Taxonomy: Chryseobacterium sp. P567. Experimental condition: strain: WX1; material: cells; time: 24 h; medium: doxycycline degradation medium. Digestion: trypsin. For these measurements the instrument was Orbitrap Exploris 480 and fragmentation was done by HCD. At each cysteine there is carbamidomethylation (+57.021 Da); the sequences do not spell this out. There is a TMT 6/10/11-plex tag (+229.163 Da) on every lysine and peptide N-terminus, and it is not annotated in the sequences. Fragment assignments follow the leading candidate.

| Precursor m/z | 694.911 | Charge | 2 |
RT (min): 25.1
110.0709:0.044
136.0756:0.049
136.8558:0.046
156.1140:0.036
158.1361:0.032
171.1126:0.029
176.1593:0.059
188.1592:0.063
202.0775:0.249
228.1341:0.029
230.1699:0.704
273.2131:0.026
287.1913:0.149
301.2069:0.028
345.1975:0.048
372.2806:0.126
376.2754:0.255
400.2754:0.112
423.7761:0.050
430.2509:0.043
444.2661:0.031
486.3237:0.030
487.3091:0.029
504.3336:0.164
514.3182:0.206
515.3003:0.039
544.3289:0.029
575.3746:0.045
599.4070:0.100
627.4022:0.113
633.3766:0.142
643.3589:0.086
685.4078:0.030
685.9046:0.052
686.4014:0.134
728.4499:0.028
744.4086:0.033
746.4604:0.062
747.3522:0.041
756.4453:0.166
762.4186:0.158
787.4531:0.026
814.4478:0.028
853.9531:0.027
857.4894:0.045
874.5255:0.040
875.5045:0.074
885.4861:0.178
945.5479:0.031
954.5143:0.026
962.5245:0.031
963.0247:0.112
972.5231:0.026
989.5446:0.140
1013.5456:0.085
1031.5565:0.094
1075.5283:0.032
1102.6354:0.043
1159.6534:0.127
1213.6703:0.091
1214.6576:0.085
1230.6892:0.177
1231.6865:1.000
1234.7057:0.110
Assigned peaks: 376.28 [y1 +K]; 504.33 [y2 +Q]; 633.38 [y3 +E]; 762.42 [y4 +E]; 875.50 [y5 +I]; 989.54 [y6 +N]; 1102.64 [y7 +I]; 287.19 [b1 +G]; 400.28 [b2 +I]; 514.32 [b3 +N]; 627.40 [b4 +I]; 756.45 [b5 +E]; 885.49 [b6 +E]; 1013.55 [b7 +Q]; 487.31 [y2-NH3]; 744.41 [y4-H2O]; 857.49 [y5-H2O]; 972.52 [y6-NH3]; 372.28 [a2]; 486.32 [a3]; 599.41 [a4]; 728.45 [a5]; 685.90 [prec-H2O++]; 686.40 [prec-NH3++]; 230.17 [intact tag]
Candidate: GINIEEQK
Assignment confidence: confident, 99%
Bond coverage: 7 of 7
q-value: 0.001
Precursor neutral mass: 1387.807 Da
Residues whose order the peaks leave open: none